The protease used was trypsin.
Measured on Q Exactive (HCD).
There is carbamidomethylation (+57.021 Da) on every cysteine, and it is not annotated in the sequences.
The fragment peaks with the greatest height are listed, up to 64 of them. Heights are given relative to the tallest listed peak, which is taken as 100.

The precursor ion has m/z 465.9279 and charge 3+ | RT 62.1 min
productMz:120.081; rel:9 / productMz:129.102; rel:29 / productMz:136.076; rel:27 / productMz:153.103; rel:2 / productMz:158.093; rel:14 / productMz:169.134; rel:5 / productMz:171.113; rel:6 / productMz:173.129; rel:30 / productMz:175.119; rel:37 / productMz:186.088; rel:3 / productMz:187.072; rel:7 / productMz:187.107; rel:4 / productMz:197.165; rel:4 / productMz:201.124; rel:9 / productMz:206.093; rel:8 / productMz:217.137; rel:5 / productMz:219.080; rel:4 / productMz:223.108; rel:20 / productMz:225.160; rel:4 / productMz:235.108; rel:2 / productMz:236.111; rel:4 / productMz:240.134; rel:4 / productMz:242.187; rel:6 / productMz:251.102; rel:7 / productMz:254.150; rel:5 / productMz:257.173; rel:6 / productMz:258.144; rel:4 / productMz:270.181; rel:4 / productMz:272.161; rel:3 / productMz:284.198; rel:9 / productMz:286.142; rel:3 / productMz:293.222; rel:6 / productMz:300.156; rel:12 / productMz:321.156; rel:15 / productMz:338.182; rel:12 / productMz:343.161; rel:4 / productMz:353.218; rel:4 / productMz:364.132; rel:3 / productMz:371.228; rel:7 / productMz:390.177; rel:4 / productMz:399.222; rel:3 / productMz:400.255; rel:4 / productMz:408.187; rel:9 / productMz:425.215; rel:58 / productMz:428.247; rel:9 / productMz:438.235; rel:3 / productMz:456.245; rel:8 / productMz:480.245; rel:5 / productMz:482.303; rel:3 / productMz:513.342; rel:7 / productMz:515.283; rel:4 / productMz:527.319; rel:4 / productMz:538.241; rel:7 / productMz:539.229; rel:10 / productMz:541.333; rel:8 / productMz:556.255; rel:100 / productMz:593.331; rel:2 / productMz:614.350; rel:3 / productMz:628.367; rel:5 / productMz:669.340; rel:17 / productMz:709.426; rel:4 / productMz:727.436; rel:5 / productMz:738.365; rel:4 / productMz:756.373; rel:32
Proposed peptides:
- LKEGIVSIMSYR, 98%
Modified residues: none | Calculated monoisotopic mass: 1394.7592 Da | Share of listed intensity explained: 77% | Backbone bonds with an ion: 10 of 11 | Observed mass: 1394.762 Da
Annotated peaks:
productMz:120.081; rel:9; ann:? / productMz:129.102; rel:29; ann:? / productMz:136.076; rel:27; ann:Imm-Y / productMz:153.103; rel:2; ann:? / productMz:158.093; rel:14; ann:y1-17 / productMz:169.134; rel:5; ann:? / productMz:171.113; rel:6; ann:int. GI / productMz:173.129; rel:30; ann:int. SI-28 / productMz:175.119; rel:37; ann:y1 / productMz:186.088; rel:3; ann:? / productMz:187.072; rel:7; ann:int. EG / productMz:187.107; rel:4; ann:int. VS / productMz:197.165; rel:4; ann:? / productMz:201.124; rel:9; ann:int. SI / productMz:206.093; rel:8; ann:? / productMz:217.137; rel:5; ann:? / productMz:219.080; rel:4; ann:int. MS / productMz:223.108; rel:20; ann:int. SY-28 / productMz:225.160; rel:4; ann:b2-17 / productMz:235.108; rel:2; ann:? / productMz:236.111; rel:4; ann:? / productMz:240.134; rel:4; ann:int. KE-18 / productMz:242.187; rel:6; ann:b2 / productMz:251.102; rel:7; ann:int. SY / productMz:254.150; rel:5; ann:? / productMz:257.173; rel:6; ann:? / productMz:258.144; rel:4; ann:int. KE / productMz:270.181; rel:4; ann:int. GIV / productMz:272.161; rel:3; ann:? / productMz:284.198; rel:9; ann:? / productMz:286.142; rel:3; ann:? / productMz:293.222; rel:6; ann:? / productMz:300.156; rel:12; ann:int. EGI / productMz:321.156; rel:15; ann:y2-17 / productMz:338.182; rel:12; ann:y2 / productMz:343.161; rel:4; ann:? / productMz:353.218; rel:4; ann:b3-18 / productMz:364.132; rel:3; ann:? / productMz:371.228; rel:7; ann:b3 / productMz:390.177; rel:4; ann:? / productMz:399.222; rel:3; ann:int. EGIV / productMz:400.255; rel:4; ann:a4 / productMz:408.187; rel:9; ann:y3-17 / productMz:425.215; rel:58; ann:y3 / productMz:428.247; rel:9; ann:b4 / productMz:438.235; rel:3; ann:? / productMz:456.245; rel:8; ann:? / productMz:480.245; rel:5; ann:? / productMz:482.303; rel:3; ann:? / productMz:513.342; rel:7; ann:a5 / productMz:515.283; rel:4; ann:? / productMz:527.319; rel:4; ann:? / productMz:538.241; rel:7; ann:y4-18 / productMz:539.229; rel:10; ann:y4-17 / productMz:541.333; rel:8; ann:b5 / productMz:556.255; rel:100; ann:y4 / productMz:593.331; rel:2; ann:? / productMz:614.350; rel:3; ann:? / productMz:628.367; rel:5; ann:? / productMz:669.340; rel:17; ann:y5 / productMz:709.426; rel:4; ann:b7-18 / productMz:727.436; rel:5; ann:b7 / productMz:738.365; rel:4; ann:y6-18 / productMz:756.373; rel:32; ann:y6